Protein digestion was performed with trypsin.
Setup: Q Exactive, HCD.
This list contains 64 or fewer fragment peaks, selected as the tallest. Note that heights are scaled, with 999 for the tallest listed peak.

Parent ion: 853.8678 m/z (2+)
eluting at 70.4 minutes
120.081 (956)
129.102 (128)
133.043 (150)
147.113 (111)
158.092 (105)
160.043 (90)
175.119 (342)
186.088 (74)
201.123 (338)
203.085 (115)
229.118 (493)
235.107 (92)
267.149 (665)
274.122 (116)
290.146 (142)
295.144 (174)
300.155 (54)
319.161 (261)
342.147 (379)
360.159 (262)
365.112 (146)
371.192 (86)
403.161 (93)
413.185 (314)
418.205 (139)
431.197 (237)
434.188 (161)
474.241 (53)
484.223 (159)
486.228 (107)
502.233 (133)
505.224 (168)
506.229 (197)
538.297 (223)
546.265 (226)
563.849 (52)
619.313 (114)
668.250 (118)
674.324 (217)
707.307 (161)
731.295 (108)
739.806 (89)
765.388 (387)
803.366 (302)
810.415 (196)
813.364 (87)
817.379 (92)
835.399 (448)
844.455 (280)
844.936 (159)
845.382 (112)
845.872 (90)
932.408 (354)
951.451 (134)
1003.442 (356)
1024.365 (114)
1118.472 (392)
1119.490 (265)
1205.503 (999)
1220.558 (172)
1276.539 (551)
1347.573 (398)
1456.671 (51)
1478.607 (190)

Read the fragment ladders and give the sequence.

A neutral mass of 1705.721 Da follows from the precursor at m/z 853.8678 with charge 2+.

From the C-terminus, the y series, with water plus one proton (19.018) as its origin:
y1 175.119: +156.101 = R
y2 290.146: +115.027 = D
y3 418.205: +128.059 = Q
y4 546.265: +128.060 = Q
y5 674.324: +128.059 = Q
y6 803.366: +129.042 = E
y7 932.408: +129.042 = E
y8 1003.442: +71.034 = A
y9 1118.472: +115.030 = D
y10 1205.503: +87.031 = S
y11 1276.539: +71.036 = A
y12 1347.573: +71.034 = A
y13 1478.607: +131.034 = M
Between the last y ion and the whole peptide (MH+): 228.12 = a gap, perhaps D + L/I, or E + V

b ladder, starting at 1.007 for a proton, read from the N-terminus:
b2 229.118: +228.111 = a gap, perhaps D + L/I, or E + V, or M + P
b3 360.159: +131.041 = M
b4 431.197: +71.038 = A
b5 502.233: +71.036 = A

Sequence with mass gaps: (228.111 Da)MAASDAEEQQQDR.

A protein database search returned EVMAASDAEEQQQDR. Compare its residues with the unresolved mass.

EV accounts for the 228.111 gap (calc. 228.111).
Total: 1705.721 Da calculated, 1705.721 Da from the precursor.

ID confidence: very high
Ions assigned:
y1+ +R: 175.119
y2+ +D: 290.146
y3+ +Q: 418.205
y4+ +Q: 546.265
y5+ +Q: 674.324
y6+ +E: 803.366
y7+ +E: 932.408
y8+ +A: 1003.442
y9+ +D: 1118.472
y10+ +S: 1205.503
y11+ +A: 1276.539
y12+ +A: 1347.573
y13+ +M: 1478.607
y13++: 739.806
b2+ +EV: 229.118
b3+ +M: 360.159
b4+ +A: 431.197
b5+ +A: 502.233
y1-NH3+: 158.092
y13-NH3++: 731.295
b3-H2O+: 342.147
b4-H2O+: 413.185
b5-H2O+: 484.223
a2+: 201.123
a5+: 474.241
MA internal: 203.085
MAA internal: 274.122